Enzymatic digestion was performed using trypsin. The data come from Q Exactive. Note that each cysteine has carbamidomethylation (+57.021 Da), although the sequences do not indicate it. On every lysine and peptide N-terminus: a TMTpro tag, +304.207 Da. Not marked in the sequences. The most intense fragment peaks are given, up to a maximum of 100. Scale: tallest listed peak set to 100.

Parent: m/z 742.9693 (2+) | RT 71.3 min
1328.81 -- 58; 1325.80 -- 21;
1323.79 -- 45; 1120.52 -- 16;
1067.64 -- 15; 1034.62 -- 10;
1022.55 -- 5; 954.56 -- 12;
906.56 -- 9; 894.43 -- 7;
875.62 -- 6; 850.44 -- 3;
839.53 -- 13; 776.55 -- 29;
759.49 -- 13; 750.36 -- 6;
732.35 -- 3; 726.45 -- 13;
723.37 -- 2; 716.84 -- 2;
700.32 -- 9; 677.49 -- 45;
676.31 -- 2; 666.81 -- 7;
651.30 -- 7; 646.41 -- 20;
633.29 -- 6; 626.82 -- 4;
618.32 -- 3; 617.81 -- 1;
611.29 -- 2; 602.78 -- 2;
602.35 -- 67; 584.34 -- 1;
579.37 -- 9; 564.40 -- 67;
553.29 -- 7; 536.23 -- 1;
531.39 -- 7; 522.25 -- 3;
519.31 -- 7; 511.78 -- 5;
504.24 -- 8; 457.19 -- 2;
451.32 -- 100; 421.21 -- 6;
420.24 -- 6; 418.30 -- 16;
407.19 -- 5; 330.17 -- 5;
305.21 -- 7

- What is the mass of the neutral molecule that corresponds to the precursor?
  The value is 1483.924 Da, the product of (m/z − 1.00728) and 2.

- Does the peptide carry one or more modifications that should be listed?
  None to report.

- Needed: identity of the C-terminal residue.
  The residue is lysine (K).

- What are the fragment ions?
  y1 = 451.32 | y2 = 579.37 | y3 = 726.45 | y4 = 839.53 | y5 = 954.56 | y6 = 1067.64 | b1 = 418.30 | b2 = 531.39 | b3 = 646.41 | b4 = 759.49 | b5 = 906.56 | b6 = 1034.62 | DIFQ internal = 504.24 | whole tag = 305.21

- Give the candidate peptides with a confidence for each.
  LIDIFQK
Confidence in the match: very strong

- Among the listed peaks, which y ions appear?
  y1, y2, y3, y4, y5 and y6.

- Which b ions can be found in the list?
  b1, b2, b3, b4, b5 and b6.

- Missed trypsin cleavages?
  It has none.

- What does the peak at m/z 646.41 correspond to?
  m/z 646.41 = b3; the first 3 residues (LID), charge 1+.